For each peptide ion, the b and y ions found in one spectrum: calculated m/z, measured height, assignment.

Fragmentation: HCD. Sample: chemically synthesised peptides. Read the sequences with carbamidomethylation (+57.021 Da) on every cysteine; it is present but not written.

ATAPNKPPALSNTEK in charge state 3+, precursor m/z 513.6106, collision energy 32
147.1128 48 y1
173.0921 176 b2
276.1554 22 y2
377.2031 16 y3
389.2163 5 b8^2+
430.2296 27 y8^2+
478.7560 199 y9^2+
491.2460 42 y4
542.8035 102 y10^2+
578.2780 165 y5
583.3198 17 b6
599.8250 82 y11^2+
648.3513 441 y12^2+
680.3726 12 b7
683.8699 205 y13^2+
691.3621 113 y6
734.3937 34 y14^2+
762.3992 71 y7
848.4625 15 b9
859.4520 195 y8
956.5048 999 y9
1084.5997 59 y10
1198.6426 20 y11

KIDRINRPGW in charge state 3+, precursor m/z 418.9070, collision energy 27
205.0972 13 y1
242.1863 2 b2
257.1608 3 b4^2+
262.1186 5 y2
357.2133 17 b3
359.1714 19 y3
448.7749 6 b7^2+
449.7539 61 y7^2+
507.2674 290 y8^2+
515.2725 4 y4
525.8120 6 b9^2+
563.8094 999 y9^2+
629.3154 11 y5
742.3995 8 y6

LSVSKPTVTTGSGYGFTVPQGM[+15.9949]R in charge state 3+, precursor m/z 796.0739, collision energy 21
201.1234 26 b2
302.6472 218 y5^2+
476.2395 32 y8^2+
504.7502 19 y9^2+
515.3188 48 b5
586.2819 27 y10^2+
604.2872 999 y5
608.3326 35 b13^2+
614.7926 36 y11^2+
689.8643 69 b14^2+
703.3556 197 y6
718.3750 75 b15^2+
737.3432 30 y14^2+
791.9092 55 b16^2+
804.4033 307 y7
812.4876 67 b8
842.4330 113 b17^2+
891.9673 73 b18^2+
913.5353 24 b9
951.4717 112 y8
1008.4931 266 y9
1014.5830 29 b10
1044.0149 33 y20^2+
1093.5492 88 y21^2+
1171.5564 41 y10
1215.6580 50 b13
1228.5779 26 y11
1315.6100 23 y12
1378.7213 46 b14
1435.7427 38 b15
1782.9272 40 b18

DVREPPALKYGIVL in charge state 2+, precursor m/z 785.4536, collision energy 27
132.1019 14 y1
215.1026 25 b2
231.1703 144 y2
344.2544 11 y3
371.2037 164 b3
383.1981 14 b7^2+
439.7402 15 b8^2+
500.2463 441 b4
503.7876 64 b9^2+
535.8340 17 y10^2+
564.3392 101 y5
585.3193 369 b10^2+
597.2991 111 b5
613.8300 558 b11^2+
670.3721 576 b12^2+
678.4059 51 y12^2+
692.4341 105 y6
694.3519 21 b6
719.9062 819 b13^2+
727.9401 999 y13^2+
765.3890 337 b7
805.5182 33 y7
878.4730 966 b8
1006.5680 341 b9
1070.6609 112 y10
1169.6313 49 b10
1199.7035 18 y11
1226.6528 22 b11
1339.7368 17 b12

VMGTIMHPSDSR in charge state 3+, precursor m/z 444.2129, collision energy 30
175.1190 54 y1
231.1162 76 b2
262.1510 735 y2
281.1350 33 y5^2+
288.1376 8 b3
349.6645 197 y6^2+
377.1779 7 y3
415.1847 82 y7^2+
464.2100 51 y4
471.7267 93 y8^2+
522.2505 85 y9^2+
550.7613 431 y10^2+
561.2627 999 y5
616.2816 226 y11^2+
698.3217 422 y6
829.3621 294 y7
942.4462 42 y8

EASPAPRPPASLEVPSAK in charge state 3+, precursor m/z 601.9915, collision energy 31
147.1128 78 y1
201.0870 120 b2
218.1499 31 y2
251.1552 9 y5^2+
288.1190 95 b3
305.1819 21 y3
372.2185 10 y7^2+
402.2347 287 y4
501.3031 81 y5
548.3058 22 y11^2+
626.3564 22 y12^2+
630.3457 93 y6
674.8828 973 y13^2+
710.4014 286 y14^2+
743.4298 32 y7
758.9277 999 y15^2+
802.4437 175 y16^2+
830.4618 62 y8
1095.6045 37 y11

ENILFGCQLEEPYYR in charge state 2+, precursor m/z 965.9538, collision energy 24
175.1190 100 y1
244.0928 494 b2
338.1823 101 y2
357.1768 824 b3
470.2609 328 b4
501.2456 28 y3
598.2984 959 y4
617.3293 165 b5
629.2820 17 y9^2+
657.7928 15 y10^2+
674.3508 50 b6
727.3409 354 y5
731.3270 73 y11^2+
787.8690 166 y12^2+
834.3815 41 b7
844.4111 59 y13^2+
856.3835 301 y6
962.4400 55 b8
969.4677 213 y7
1075.5240 71 b9
1097.5262 160 y8
1204.5667 60 b10
1257.5569 169 y9
1314.5784 999 y10
1333.6093 100 b11
1461.6467 691 y11
1574.7308 218 y12
1593.7253 7 b13
1687.8148 13 y13
1756.7887 7 b14

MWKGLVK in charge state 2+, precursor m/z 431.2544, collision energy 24
147.1128 261 y1
246.1812 57 y2
272.6945 16 y5^2+
318.1271 305 b2
358.2016 7 b6^2+
359.2653 8 y3
365.7342 208 y6^2+
416.2867 300 y4
446.2220 14 b3
503.2435 14 b4
544.3817 999 y5
616.3276 76 b5
715.3960 196 b6
730.4610 802 y6

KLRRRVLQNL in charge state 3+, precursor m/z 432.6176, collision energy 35
132.1019 451 y1
246.1448 62 y2
355.7484 84 b5^2+
405.2827 45 b6^2+
461.8247 319 b7^2+
525.8540 573 b8^2+
527.8333 35 y8^2+
582.8754 999 b9^2+
584.3753 122 y9^2+

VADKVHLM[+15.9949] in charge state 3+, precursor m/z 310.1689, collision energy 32
166.0532 999 y1
171.1128 54 b2
279.1373 562 y2
322.1834 85 y5^2+
379.6969 79 y6^2+
414.2347 180 b4
415.2155 34 y7^2+
416.1962 526 y3
515.2646 309 y4
643.3596 191 y5
758.3865 93 y6